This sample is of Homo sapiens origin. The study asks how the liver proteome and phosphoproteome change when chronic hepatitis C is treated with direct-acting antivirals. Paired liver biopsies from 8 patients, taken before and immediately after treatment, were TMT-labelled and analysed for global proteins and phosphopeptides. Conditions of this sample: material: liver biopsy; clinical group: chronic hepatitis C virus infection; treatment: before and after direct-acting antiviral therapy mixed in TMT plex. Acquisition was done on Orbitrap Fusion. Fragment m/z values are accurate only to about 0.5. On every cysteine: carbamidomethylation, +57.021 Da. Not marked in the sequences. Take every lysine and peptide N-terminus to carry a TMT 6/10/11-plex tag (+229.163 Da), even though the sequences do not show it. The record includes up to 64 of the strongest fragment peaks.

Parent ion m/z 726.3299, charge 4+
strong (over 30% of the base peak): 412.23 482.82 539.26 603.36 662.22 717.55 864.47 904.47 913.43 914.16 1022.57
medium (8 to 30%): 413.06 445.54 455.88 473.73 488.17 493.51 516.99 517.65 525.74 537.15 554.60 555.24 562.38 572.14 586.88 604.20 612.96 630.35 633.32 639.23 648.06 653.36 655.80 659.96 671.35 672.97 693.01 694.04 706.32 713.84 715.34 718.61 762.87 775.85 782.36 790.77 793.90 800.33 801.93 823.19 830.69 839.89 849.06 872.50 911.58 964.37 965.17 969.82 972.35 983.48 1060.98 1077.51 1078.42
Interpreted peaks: no assignments
Best match: no peptide assigned
Observed mass: 2901.290 Da